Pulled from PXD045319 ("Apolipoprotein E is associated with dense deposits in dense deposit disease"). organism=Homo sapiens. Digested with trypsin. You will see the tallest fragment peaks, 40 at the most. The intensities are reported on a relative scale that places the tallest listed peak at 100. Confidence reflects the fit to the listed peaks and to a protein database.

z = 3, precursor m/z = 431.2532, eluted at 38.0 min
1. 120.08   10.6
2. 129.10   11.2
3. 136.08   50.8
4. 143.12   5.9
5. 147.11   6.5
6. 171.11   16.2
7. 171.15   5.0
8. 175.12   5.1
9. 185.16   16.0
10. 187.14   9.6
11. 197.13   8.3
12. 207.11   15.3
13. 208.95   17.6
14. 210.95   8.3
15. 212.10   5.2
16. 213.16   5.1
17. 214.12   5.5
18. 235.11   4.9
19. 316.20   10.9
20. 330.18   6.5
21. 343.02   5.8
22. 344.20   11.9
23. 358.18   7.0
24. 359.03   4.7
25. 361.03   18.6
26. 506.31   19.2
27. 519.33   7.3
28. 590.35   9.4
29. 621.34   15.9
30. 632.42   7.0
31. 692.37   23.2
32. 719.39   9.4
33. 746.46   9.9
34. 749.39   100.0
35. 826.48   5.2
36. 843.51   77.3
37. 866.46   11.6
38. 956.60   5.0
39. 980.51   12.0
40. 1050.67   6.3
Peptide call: YATLPNIMK[+42.0470]AK
Estimated probability: 85%
Also possible: none of these [15%]
Modifications: trimethylation on K9
Share of listed intensity explained: 34%
From protein: Electron transfer flavoprotein subunit beta (ETFB, P38117)
Protein's organism: Homo sapiens
Precursor neutral mass: 1290.738 Da
Order not fixed by the main ion series: Y1-A2, M8-A10
Peak assignments:
ion	m/z
y1-H2O	129.10
Y immonium	136.08
y1	147.11
a2	207.11
b2	235.11
y4	519.33
y5	632.42
y6	746.46
y7-NH3	826.48
y7	843.51
y8	956.60